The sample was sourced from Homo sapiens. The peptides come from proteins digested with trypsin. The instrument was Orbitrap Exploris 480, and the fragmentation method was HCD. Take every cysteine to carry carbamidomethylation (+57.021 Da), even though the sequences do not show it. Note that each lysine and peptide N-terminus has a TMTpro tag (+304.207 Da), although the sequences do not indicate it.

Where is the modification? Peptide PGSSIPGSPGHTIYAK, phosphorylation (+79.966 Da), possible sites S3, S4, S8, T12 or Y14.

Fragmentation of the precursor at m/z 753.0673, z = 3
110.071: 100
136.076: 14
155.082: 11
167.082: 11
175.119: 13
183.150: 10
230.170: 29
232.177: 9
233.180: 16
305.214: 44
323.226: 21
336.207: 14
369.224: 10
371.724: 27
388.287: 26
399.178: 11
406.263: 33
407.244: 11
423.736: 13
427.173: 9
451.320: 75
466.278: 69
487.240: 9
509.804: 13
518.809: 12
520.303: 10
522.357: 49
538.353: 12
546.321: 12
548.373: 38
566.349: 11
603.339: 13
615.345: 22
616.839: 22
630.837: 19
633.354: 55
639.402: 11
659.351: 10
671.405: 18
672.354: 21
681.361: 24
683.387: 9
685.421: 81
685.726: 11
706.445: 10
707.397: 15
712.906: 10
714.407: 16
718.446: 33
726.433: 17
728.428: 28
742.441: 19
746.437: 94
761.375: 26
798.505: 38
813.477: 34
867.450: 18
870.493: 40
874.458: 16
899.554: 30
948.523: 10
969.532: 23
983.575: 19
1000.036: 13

Placement on S8 fits b4 at 633.354 and b5 at 746.437; placement on S4 does not. On the basis of y6^2+ at 518.809 and y5 at 899.554, the site that fits is S8, not T12. With the modification on S8 there is a fit to b3 at 546.321, b4 at 633.354 and b5 at 746.437; with it on S3 there is not. S8 carries the modification: PGSSIPGS(ph)PGHTIYAK.

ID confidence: confident, 99%
Peak assignments: {"110.071": "imm. H", "746.437": "b5", "685.421": "y3", "451.320": "y1", "633.354": "b4", "522.357": "y2", "305.214": "cleaved tag", "798.505": "y4", "718.446": "a5", "899.554": "y5", "728.428": "b5-H2O", "681.361": "b12-H3PO4^2+", "969.532": "b8-H3PO4", "615.345": "b4-H2O", "630.837": "b11-H3PO4^2+", "707.397": "y11-H3PO4^2+", "136.076": "imm. Y", "509.804": "y6-H2O^2+", "546.321": "b3", "518.809": "y6^2+", "155.082": "int PG"}